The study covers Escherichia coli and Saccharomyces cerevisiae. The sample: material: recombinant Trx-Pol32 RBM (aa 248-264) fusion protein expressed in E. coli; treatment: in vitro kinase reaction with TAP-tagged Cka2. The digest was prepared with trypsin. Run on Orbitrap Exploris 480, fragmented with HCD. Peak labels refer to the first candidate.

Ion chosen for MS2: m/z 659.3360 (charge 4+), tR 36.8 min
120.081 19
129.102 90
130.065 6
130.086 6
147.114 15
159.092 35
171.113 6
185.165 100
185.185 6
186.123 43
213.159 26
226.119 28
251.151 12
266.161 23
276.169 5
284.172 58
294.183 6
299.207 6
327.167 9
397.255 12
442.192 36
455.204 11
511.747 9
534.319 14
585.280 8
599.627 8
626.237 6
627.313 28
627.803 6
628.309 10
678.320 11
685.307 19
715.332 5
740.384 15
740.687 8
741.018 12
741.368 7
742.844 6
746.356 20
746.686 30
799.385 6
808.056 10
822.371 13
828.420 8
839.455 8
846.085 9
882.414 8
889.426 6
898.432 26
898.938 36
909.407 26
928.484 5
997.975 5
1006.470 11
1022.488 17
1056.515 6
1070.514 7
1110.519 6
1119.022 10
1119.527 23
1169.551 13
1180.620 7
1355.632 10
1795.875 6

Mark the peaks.
| m/z | ion |
|---|---|
| 147.114 | y1 |
| 284.172 | y2 |
| 397.255 | y3 |
| 534.319 | y4 |
| 685.307 | y5 |
| 822.371 | y6 |
| 909.407 | y7 |
| 455.204 | y7^2 |
| 1022.488 | y8 |
| 511.747 | y8^2 |
| 1169.551 | y9 |
| 585.280 | y9^2 |
| 1355.632 | y10 |
| 678.320 | y10^2 |
| 742.844 | y11^2 |
| 799.385 | y12^2 |
| 1795.875 | y14 |
| 898.432 | y14^2 |
| 1006.470 | y16^2 |
| 1070.514 | y17^2 |
| 1119.022 | y18^2 |
| 746.356 | y18^3 |
| 808.056 | y20^3 |
| 213.159 | b2 |
| 839.455 | b8 |
| 1119.527 | b19^2 |
| 746.686 | b19^3 |
| 129.102 | y1-18 |
| 130.086 | y1-17 |
| 266.161 | y2-18 |
| 889.426 | y14-18^2 |
| 997.975 | y16-17^2 |
| 1110.519 | b19-18^2 |
| 185.165 | a2 |
| 171.113 | int(LG) |
| 186.123 | int(GK) |
| 226.119 | int(PQ) |
| 251.151 | int(HI) |
| 299.207 | int(LGK) |
| 327.167 | int(PQT) |
| 442.192 | int(PQTD) |
| 627.313 | int(PTLEW) |
| 120.081 | immonium F |
| 159.092 | immonium W |
| 898.938 | y14^2 M+1 |

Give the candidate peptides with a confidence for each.
VLGKPQTDPTLEWFLSHC(triox)HIHK
Assignment confidence: 0.90

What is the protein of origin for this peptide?
cAMP-activated global transcriptional regulator CRP (crp, P0ACK0, Escherichia coli), residues 2 to 23.

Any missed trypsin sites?
None were missed.

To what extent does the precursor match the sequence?
The calculated m/z is 659.3338, so the error is +3.4 ppm.